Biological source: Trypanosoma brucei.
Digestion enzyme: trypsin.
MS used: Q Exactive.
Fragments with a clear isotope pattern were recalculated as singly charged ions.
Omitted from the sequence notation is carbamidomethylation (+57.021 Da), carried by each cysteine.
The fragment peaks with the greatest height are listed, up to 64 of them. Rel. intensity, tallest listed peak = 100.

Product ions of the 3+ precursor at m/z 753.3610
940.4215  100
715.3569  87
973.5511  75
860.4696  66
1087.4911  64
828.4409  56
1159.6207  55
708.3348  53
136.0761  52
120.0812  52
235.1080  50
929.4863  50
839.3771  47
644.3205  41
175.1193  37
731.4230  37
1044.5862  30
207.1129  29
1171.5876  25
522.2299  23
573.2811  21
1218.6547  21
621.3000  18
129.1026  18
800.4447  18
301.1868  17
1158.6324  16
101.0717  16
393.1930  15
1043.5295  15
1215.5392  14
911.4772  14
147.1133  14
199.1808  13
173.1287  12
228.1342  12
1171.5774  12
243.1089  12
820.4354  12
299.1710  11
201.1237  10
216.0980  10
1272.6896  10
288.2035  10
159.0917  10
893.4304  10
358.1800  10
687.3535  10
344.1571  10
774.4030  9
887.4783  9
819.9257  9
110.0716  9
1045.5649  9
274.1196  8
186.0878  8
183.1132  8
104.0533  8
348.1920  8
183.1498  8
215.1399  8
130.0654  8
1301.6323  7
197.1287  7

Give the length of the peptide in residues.
20 residues long.

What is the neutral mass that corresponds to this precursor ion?
That works out to 2257.061 Da: (m/z − 1.00728) × 3.

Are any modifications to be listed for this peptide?
None to report.

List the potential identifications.
- RDVAMAALTNQFTMSVESMR | 0.99

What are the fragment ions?
101.0717: imm Q
104.0533: imm M
120.0812: imm F
175.1193: y1
197.1287: internal-LT-H2O
215.1399: internal-LT
216.0980: internal-TN
243.1089: internal-NQ
274.1196: internal-AMA
344.1571: internal-TNQ
358.1800: b7^2
393.1930: y3
522.2299: y4
573.2811: b5
621.3000: y5
644.3205: b6
708.3348: y6
715.3569: b7
800.4447: a8
828.4409: b8
839.3771: y7
911.4772: b9-H2O
929.4863: b9
940.4215: y8
1043.5295: b10
1087.4911: y9
1171.5876: b11
1215.5392: y10
1301.6323: b12-NH3